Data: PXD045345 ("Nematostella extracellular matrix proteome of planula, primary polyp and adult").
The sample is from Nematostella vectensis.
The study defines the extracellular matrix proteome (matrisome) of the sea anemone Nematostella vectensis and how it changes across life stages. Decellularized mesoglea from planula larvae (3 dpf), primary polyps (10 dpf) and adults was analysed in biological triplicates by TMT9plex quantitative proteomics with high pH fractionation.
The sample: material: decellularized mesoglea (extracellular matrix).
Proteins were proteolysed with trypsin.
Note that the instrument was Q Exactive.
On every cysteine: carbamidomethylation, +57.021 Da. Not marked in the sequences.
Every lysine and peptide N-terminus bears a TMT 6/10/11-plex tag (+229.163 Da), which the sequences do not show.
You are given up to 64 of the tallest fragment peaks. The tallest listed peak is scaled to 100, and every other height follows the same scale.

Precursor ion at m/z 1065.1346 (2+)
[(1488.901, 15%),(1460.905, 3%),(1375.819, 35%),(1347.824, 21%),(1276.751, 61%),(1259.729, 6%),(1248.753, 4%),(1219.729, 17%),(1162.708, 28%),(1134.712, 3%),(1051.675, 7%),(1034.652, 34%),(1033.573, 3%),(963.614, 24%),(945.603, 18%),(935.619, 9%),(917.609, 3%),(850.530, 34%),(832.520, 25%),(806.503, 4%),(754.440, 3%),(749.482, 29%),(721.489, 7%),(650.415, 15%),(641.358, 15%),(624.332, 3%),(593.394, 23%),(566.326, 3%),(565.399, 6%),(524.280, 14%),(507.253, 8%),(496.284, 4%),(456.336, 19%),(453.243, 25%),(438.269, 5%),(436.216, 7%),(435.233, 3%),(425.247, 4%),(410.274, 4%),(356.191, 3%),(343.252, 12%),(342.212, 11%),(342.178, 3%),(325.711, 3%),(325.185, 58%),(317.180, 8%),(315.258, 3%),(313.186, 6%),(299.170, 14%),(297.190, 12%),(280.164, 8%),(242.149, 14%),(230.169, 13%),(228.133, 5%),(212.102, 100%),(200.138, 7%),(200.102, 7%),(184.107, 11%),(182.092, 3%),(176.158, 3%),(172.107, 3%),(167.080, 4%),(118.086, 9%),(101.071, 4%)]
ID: LLHGVTIAQGGVLPNIQAV [0.99]
Chemical formula: C94[13C]4H166N25[15N]O26
Error: -1.2 ppm
Explained intensity: 89%
Cleavages seen: 15 of 18
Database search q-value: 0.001
Identified fragments:
[(1488.901, 15%) (b13),(1460.905, 3%) (a13),(1375.819, 35%) (b12),(1347.824, 21%) (a12),(1276.751, 61%) (b11),(1259.729, 6%) (b11-NH3),(1248.753, 4%) (a11),(1219.729, 17%) (b10),(1162.708, 28%) (b9),(1134.712, 3%) (a9),(1051.675, 7%) (?),(1034.652, 34%) (b8),(1033.573, 3%) (?),(963.614, 24%) (b7),(945.603, 18%) (b7-H2O),(935.619, 9%) (a7),(917.609, 3%) (?),(850.530, 34%) (b6),(832.520, 25%) (b6-H2O),(806.503, 4%) (?),(754.440, 3%) (y7),(749.482, 29%) (b5),(721.489, 7%) (a5),(650.415, 15%) (b4),(641.358, 15%) (y6),(624.332, 3%) (y6-NH3),(593.394, 23%) (b3),(566.326, 3%) (?),(565.399, 6%) (a3),(524.280, 14%) (PNIQA internal),(507.253, 8%) (?),(496.284, 4%) (?),(456.336, 19%) (b2),(453.243, 25%) (PNIQ internal),(438.269, 5%) (LPNI internal),(436.216, 7%) (?),(435.233, 3%) (?),(425.247, 4%) (?),(410.274, 4%) (?),(356.191, 3%) (NIQ internal),(343.252, 12%) (b1),(342.212, 11%) (?),(342.178, 3%) (QGGV internal),(325.711, 3%) (?),(325.185, 58%) (LPN internal),(317.180, 8%) (y3),(315.258, 3%) (a1),(313.186, 6%) (IAQ internal),(299.170, 14%) (y3-H2O),(297.190, 12%) (?),(280.164, 8%) (?),(242.149, 14%) (IQ internal),(230.169, 13%) (tag ion),(228.133, 5%) (NI internal),(212.102, 100%) (PN internal),(200.138, 7%) (NI-CO internal),(200.102, 7%) (AQ internal),(184.107, 11%) (PN-CO internal),(182.092, 3%) (?),(176.158, 3%) (?),(172.107, 3%) (AQ-CO internal),(167.080, 4%) (?),(118.086, 9%) (y1),(101.071, 4%) (Imm-Q)]